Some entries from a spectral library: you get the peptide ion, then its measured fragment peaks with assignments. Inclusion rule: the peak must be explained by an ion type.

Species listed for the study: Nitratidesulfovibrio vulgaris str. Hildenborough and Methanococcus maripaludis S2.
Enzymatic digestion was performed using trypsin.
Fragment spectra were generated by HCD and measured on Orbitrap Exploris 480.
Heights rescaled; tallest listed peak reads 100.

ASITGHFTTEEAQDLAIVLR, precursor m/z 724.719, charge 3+
101.072=17 "Q immonium";
102.055=25 "E immonium";
110.072=9 "H immonium";
120.081=16 "F immonium";
159.077=9 "b2";
173.129=9 "int(SI-CO)";
175.120=32 "y1";
200.103=11 "int(AQ)";
201.124=16 "int(SI)";
215.140=10 "int(IT)";
229.119=12 "int(DL)";
244.093=16 "int(QD)";
254.151=10 "b3-H2O";
288.203=14 "y2";
315.131=12 "int(AQD)";
387.274=34 "y3";
455.281=13 "y8-H2O++";
500.358=61 "y4";
514.246=7 "b10-H2O++";
567.293=10 "b6";
571.396=100 "y5";
587.777=19 "b11++";
684.479=55 "y6";
714.362=18 "b7";
744.837=15 "b14++";
799.508=99 "y7";
815.409=14 "b8";
888.459=9 "a9";
898.438=11 "b9-H2O";
910.546=13 "y8-NH3";
916.461=12 "b9";
927.567=55 "y8";
998.614=21 "y9";
1045.499=33 "b10";
1127.641=8 "y10";
1174.544=42 "b11";
1245.586=21 "b12"
How sure: very high